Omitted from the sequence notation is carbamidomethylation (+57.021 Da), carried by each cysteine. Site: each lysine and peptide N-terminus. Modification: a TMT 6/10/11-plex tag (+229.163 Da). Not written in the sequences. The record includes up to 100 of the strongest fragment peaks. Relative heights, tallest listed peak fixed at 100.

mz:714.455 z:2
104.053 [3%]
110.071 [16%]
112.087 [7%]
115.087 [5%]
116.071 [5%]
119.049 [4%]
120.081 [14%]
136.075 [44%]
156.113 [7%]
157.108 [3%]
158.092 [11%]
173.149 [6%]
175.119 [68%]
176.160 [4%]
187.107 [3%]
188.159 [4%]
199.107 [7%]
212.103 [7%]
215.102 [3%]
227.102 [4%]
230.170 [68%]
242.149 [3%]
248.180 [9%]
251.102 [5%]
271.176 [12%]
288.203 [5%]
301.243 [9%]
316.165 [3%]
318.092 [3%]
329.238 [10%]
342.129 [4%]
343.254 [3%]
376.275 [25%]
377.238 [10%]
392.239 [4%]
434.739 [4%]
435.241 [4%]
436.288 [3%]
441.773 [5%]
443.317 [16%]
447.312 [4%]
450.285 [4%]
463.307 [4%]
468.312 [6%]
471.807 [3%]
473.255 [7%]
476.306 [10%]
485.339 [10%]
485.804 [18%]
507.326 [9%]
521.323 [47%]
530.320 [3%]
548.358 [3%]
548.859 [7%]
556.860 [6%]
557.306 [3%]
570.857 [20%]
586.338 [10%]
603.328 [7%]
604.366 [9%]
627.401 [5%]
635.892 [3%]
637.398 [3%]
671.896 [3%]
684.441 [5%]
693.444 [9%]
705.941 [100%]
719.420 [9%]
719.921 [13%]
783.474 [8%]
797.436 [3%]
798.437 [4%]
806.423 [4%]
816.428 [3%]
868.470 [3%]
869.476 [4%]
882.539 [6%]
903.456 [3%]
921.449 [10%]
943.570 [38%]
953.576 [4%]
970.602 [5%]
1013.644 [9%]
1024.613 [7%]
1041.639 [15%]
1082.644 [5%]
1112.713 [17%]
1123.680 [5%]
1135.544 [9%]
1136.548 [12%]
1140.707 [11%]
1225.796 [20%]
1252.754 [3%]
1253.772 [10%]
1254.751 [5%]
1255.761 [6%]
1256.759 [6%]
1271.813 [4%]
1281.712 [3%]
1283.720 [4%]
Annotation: {"y1": 175.119, "y2": 288.203, "y9": 943.570, "b1": 329.238, "b2": 485.339, "b6^2": 450.285, "b7": 970.602, "b7^2": 485.804, "b8": 1041.639, "b8^2": 521.323, "b9": 1140.707, "b9^2": 570.857, "b10^2": 627.401, "y1-H2O": 157.108, "y1-NH3": 158.092, "y2-NH3": 271.176, "y10-NH3": 1082.644, "b2-NH3": 468.312, "b5-NH3": 783.474, "b5-NH3^2": 392.239, "b6-NH3": 882.539, "b6-NH3^2": 441.773, "b7-NH3": 953.576, "b8-NH3": 1024.613, "b9-NH3": 1123.680, "a1": 301.243, "a8": 1013.644, "a9": 1112.713, "prec-NH3^2": 705.941, "int. AVA": 242.149, "int. PFA": 316.165, "int. PFAVAA": 557.306, "immonium R-NH3": 112.087, "immonium F": 120.081, "cleaved tag": 230.170}
Leading candidate: VRPFAVAAVLR
Estimated confidence: 0.99
Mods: only the fixed ones; Chemical formula: C64[13C]4H115N18[15N]O14; Share of listed intensity explained: 56%; Bond coverage: 7 of 10; Protein match: Phenylalanine--tRNA ligase beta subunit (Farsb, Q9WUA2); Organism: Mus musculus; Neutral mass: 1426.895 Da

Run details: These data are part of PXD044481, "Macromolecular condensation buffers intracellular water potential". The sample was obtained from Mus musculus. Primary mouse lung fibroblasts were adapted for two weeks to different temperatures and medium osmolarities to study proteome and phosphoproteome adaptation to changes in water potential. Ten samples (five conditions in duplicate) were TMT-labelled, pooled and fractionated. Sample details: material: primary lung fibroblasts; tmt channels: control, hypoosmotic, hyperosmotic, low temperature, high temperature (duplicates) mixed in one run. Enzyme used for proteolysis: trypsin. Recorded with HCD fragmentation (instrument: Q Exactive).